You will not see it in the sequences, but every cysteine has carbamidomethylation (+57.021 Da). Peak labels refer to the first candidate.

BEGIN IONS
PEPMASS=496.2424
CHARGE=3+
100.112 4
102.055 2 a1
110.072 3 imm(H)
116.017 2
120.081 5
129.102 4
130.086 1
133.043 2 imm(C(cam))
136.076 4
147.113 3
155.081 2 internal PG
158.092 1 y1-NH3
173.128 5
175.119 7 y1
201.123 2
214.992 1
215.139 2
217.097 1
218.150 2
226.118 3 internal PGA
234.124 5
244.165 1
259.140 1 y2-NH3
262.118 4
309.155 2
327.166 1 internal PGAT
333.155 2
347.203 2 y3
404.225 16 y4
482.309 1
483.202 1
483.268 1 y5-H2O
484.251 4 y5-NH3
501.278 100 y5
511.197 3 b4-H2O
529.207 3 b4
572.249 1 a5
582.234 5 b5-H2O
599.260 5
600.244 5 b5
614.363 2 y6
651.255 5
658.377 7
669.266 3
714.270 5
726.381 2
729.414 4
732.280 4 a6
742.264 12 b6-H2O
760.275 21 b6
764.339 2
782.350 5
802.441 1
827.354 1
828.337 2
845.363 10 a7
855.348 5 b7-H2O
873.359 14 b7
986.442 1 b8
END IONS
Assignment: EM(+31.99)VHACLLPGATR (prob. 0.80); else other (prob. 0.20)

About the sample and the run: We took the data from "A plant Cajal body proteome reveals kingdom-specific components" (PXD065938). This one is from Nicotiana benthamiana. Conditions of this sample: material: leaf; extract: streptavidin-enriched biotinylated proteins; treatment: biotin labelling; method: Q Exactive HF, top7; pooled peak list. Digest: trypsin. Note that fragments of known charge are reported as if singly charged.